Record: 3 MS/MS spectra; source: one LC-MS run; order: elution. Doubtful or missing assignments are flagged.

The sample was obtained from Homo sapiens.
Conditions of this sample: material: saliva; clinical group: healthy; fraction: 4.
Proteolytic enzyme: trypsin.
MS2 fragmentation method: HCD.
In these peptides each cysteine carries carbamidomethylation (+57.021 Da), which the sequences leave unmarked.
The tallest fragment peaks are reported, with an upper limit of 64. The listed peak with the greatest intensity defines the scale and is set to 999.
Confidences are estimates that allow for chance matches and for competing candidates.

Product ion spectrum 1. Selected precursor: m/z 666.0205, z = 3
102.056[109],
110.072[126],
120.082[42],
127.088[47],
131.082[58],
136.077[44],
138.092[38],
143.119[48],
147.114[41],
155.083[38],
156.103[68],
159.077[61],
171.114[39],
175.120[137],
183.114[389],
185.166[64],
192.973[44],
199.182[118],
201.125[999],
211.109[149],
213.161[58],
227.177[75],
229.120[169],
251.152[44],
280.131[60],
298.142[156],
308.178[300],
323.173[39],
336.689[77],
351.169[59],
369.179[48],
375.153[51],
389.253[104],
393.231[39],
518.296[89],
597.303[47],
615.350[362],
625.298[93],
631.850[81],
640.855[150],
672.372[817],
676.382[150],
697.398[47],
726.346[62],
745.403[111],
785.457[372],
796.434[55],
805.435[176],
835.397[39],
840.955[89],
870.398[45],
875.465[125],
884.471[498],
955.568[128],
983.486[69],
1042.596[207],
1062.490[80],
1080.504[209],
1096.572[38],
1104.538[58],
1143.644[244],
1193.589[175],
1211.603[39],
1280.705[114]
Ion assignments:
* 175.120 = y1+
* 389.253 = y3+
* 518.296 = y4+
* 615.350 = y5+
* 308.178 = y5++
* 672.372 = y6+
* 336.689 = y6++
* 785.457 = y7+
* 393.231 = y7++
* 955.568 = y9+
* 1042.596 = y10+
* 1143.644 = y11+
* 1280.705 = y12+
* 640.855 = y12++
* 697.398 = y13++
* 805.435 = y15++
* 840.955 = y16++
* 884.471 = y17++
* 229.120 = b2+
* 1211.603 = b12+
* 631.850 = y12-H2O++
* 796.434 = y15-H2O++
* 875.465 = y17-H2O++
* 211.109 = b2-H2O+
* 298.142 = b3-H2O+
* 369.179 = b4-H2O+
* 835.397 = b8-H2O+
* 1080.504 = b11-H2O+
* 1193.589 = b12-H2O+
* 597.303 = b12-H2O++
* 102.056 = a1+
* 201.125 = a2+
* 127.088 = internal GP-CO
* 131.082 = internal SA-CO
* 143.119 = internal GI-CO
* 155.083 = internal GP
* 159.077 = internal SA
* 171.114 = internal GI
* 199.182 = internal IL-CO
* 227.177 = internal IL
* 251.152 = internal LH
* 375.153 = internal SASE
* 110.072 = imm. H
Peptide: Q(+0.98)VSASELHTSGILGPETLR
ID confidence: 0.99
Precursor error: +6.2 ppm | Share of listed intensity explained: 81%

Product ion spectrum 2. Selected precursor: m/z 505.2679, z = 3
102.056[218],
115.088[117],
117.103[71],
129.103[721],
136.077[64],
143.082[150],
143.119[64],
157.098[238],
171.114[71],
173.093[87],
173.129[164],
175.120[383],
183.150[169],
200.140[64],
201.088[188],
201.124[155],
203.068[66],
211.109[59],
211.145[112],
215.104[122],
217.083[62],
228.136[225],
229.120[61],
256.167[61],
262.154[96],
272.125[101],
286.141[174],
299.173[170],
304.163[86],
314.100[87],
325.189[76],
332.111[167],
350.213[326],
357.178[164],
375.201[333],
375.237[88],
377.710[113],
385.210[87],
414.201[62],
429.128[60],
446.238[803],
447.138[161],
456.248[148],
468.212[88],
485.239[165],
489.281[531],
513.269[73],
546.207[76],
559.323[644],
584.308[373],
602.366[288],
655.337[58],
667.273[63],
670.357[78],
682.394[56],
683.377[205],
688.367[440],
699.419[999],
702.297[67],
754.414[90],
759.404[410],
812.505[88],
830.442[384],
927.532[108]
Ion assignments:
* 175.120 = y1+
* 304.163 = y2+
* 375.201 = y3+
* 446.238 = y4+
* 559.323 = y5+
* 688.367 = y6+
* 759.404 = y7+
* 830.442 = y8+
* 228.136 = b2+
* 299.173 = b3+
* 513.269 = b5+
* 584.308 = b6+
* 683.377 = b7+
* 754.414 = b8+
* 670.357 = y6-H2O+
* 211.109 = b2-NH3+
* 200.140 = a2+
* 115.088 = internal AA-CO
* 143.082 = internal AA
* 143.119 = internal AV-CO
* 171.114 = internal AV
* 173.093 = internal AE-CO
* 201.088 = internal AE
* 215.104 = internal VD
* 256.167 = internal LAA
* 272.125 = internal AAE
* 286.141 = internal AVD
* 357.178 = internal AVDA
* 385.210 = internal VDAV
* 414.201 = internal QAVD
* 102.056 = imm. E
Peptide: VQAVDAVAAELAAER isolated at M+1
ID confidence: 0.90
Share of listed intensity explained: 53%

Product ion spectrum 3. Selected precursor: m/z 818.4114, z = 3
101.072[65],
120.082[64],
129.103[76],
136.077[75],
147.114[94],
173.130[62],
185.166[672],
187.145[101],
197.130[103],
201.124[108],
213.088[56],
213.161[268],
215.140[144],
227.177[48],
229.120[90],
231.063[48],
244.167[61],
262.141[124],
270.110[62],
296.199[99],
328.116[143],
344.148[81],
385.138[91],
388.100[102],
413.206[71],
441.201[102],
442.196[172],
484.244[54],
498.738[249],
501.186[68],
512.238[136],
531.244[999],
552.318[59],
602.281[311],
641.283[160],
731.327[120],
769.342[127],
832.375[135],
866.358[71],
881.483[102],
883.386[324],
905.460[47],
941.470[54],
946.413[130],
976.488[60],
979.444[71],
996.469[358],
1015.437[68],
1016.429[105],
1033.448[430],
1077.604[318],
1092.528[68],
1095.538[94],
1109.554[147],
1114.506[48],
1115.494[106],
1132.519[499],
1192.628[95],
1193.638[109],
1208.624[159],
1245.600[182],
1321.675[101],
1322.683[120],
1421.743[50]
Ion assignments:
* 147.114 = y1+
* 262.141 = y2+
* 531.244 = y5+
* 602.281 = y6+
* 731.327 = y7+
* 832.375 = y8+
* 946.413 = y9+
* 1033.448 = y10+
* 1132.519 = y11+
* 1245.600 = y12+
* 213.161 = b2+
* 1095.538 = b10+
* 1208.624 = b11+
* 129.103 = y1-H2O+
* 1015.437 = y10-H2O+
* 1016.429 = y10-NH3+
* 1114.506 = y11-H2O+
* 1115.494 = y11-NH3+
* 185.166 = a2+
* 201.124 = internal DL-CO
* 213.088 = internal PD
* 227.177 = internal LI
* 229.120 = internal DL
* 231.063 = internal DD
* 270.110 = internal PGD
* 328.116 = internal PDD
* 344.148 = internal DDL
* 385.138 = internal PGDD
* 441.201 = internal IPDD
* 512.238 = internal PDDLA
* 101.072 = imm. Q
Peptide: VIPDDLAQQN(+0.98)LIVSNTEAPGDDK
ID confidence: 0.35
Not ruled out: VIPDDLAQ(+0.98)QNLIVSNTEAPGDDK, probability 0.35; VIPDDLAQQ(+0.98)NLIVSNTEAPGDDK, probability 0.25
Same sequence; the site is what is uncertain.